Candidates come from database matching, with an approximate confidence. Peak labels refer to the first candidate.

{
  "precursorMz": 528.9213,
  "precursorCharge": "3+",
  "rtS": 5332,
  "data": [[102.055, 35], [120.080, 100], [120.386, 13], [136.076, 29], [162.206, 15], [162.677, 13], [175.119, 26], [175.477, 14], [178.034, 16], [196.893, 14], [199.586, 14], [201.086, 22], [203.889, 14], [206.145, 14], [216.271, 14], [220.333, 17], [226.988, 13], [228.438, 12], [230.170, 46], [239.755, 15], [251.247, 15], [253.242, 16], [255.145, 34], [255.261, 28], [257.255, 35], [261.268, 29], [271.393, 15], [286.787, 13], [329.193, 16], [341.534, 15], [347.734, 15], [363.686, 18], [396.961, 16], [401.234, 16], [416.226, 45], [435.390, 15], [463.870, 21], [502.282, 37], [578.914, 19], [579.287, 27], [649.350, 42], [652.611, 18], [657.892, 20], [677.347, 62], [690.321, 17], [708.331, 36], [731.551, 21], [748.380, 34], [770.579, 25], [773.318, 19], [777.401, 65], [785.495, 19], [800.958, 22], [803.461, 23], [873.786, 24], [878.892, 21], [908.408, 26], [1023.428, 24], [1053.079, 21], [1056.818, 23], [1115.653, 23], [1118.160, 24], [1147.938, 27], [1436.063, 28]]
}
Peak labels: 175.12: y1, 329.19: y3, 416.23: y4, 579.29: y5, 708.33: y6, 908.41: y8, 401.23: b2, 677.35: b4, 748.38: b5, 255.15: y2-NH3, 690.32: y6-H2O, 502.28: a3, 649.35: a4, 102.06: immonium E, 120.08: immonium F, 136.08: immonium Y, 230.17: whole tag
Ranked matches:
- [TMT6plex]-NGEFAEEYSGPR	99%
Formula: C66[13C]4H102N17[15N]O24 | Precursor error: +0.1 ppm | Matched intensity: 40% | Backbone bonds with an ion: 8 of 11 | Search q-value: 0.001 | Protein match: Protein disulfide-isomerase (MGAL_10B041861, A0A8B6G1S8) | Protein positions: 100-111 | Species: Mytilus galloprovincialis | Measured neutral mass: 1583.742 Da | Order not shown by the fragments: N1-G2, E3-F4, G10-P11

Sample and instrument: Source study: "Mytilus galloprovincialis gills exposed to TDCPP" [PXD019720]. The sample under study is from Mytilus galloprovincialis. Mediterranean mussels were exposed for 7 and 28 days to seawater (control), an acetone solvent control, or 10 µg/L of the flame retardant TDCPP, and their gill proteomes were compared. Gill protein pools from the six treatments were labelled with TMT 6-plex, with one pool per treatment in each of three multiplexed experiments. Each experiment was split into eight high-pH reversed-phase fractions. Sample conditions: run type: fraction series; material: gills; mixed conditions: control, solvent control (acetone) and TDCPP 10 µg/L at 7 and 28 days; extract: high pH reversed-phase peptide fraction; fraction: fraction 1. Protease for the digest: trypsin. Spectrometer: LTQ Orbitrap Elite.